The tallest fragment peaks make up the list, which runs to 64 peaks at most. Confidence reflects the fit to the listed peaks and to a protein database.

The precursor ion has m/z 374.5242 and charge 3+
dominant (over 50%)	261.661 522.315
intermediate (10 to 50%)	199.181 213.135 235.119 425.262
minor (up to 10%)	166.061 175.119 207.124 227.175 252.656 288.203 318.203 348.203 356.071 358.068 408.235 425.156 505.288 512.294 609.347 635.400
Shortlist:
- [+43.0058]-HFNAPSHIR [fairly confident, 85%]
PTMs: carbamylation on the N-terminus; Elemental formula: C49H72N18O13; Calculated monoisotopic mass: 1120.5526 Da; Precursor error: -1.7 ppm; Explained intensity: 19%; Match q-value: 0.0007; Precursor neutral mass: 1120.551 Da
Peak labels: 175.119 -> y1, 213.135 -> y3²⁺, 288.203 -> y2, 408.235 -> y3-NH3, 425.156 -> b3-NH3, 425.262 -> y3, 512.294 -> y4, 609.347 -> y5

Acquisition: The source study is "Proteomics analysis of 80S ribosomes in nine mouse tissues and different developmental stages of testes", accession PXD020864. The sample comes from Mus musculus. Experimental condition: material: testis; time: 4 weeks postnatal; extract: 80S ribosome (monosome) proteins. Proteins were proteolysed with trypsin. Instrument: Orbitrap Fusion Lumos, HCD.